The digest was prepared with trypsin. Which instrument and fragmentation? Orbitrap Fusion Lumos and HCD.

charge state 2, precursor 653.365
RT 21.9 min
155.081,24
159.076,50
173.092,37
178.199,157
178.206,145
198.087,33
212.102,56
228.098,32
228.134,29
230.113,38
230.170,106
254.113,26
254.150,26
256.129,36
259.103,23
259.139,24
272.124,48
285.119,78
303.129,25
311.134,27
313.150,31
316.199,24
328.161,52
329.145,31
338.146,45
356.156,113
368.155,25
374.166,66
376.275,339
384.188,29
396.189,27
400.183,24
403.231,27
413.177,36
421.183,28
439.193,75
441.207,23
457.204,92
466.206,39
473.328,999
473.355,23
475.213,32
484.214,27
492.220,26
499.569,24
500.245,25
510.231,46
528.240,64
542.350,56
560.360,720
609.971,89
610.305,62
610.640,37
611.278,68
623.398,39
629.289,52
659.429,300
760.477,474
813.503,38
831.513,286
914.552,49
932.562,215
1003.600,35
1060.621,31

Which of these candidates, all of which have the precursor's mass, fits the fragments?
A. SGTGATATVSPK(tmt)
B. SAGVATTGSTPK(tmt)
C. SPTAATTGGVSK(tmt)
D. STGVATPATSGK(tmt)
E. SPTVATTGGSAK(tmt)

The answer is A. Series b and y, matched ions: 12 for A, 3 for B, 1 for C, 2 for D and 1 for E.

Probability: 99%
Marked peaks:
int AT-H2O 155.081
int GT 159.076
int AT 173.092
int TGA-H2O 212.102
b3-H2O 228.098
int TGA 230.113
intact tag 230.170
b4-H2O 285.119
b4 303.129
b5-H2O 356.156
b5 374.166
y1 376.275
b6-H2O 457.204
y2 473.328
b6 475.213
b7-H2O 528.240
y3-H2O 542.350
y3 560.360
b8-H2O 629.289
y4 659.429
y5 760.477
y6-H2O 813.503
y6 831.513
y7-H2O 914.552
y7 932.562
y8 1003.600
y9 1060.621